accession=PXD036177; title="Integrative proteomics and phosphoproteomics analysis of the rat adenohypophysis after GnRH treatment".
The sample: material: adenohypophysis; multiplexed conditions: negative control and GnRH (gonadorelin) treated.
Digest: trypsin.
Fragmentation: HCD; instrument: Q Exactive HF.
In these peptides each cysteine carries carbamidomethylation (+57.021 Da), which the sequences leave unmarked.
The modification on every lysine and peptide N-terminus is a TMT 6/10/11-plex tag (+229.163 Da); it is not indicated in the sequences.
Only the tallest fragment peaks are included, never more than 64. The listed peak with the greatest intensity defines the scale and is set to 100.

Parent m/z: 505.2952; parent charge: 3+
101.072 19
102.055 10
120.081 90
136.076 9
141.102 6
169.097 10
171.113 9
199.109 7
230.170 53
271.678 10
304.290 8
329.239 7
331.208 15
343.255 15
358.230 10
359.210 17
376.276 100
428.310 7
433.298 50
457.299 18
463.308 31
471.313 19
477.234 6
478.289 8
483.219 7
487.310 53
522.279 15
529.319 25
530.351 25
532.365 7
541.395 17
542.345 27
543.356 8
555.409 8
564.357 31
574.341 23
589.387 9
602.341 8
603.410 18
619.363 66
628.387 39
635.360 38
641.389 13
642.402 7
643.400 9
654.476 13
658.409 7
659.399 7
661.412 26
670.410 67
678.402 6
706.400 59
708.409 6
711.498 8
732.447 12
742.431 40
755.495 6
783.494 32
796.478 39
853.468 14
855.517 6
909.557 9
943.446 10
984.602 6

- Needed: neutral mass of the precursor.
  Result 1512.864 Da; calc: (m/z − 1.00728) × 3.

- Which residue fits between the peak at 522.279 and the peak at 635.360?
  Gap 113.081: leucine or isoleucine (L/I), residue mass 113.084.

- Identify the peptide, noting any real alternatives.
  EYLAFPTSK (99%)

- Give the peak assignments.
  376.276: y1
463.308: y2
564.357: y3
661.412: y4
331.208: y4 2+
359.210: b1
522.279: b2
635.360: b3
706.400: b4
853.468: b5
643.400: y4-H2O
678.402: a4
102.055: imm. E
120.081: imm. F
136.076: imm. Y
230.170: whole tag
Probable second peptide in the scan: VAEVPALVQK, 3+, precursor 504.66. Ions: b3 529.319, b4 628.387, b6 796.478, b7 909.557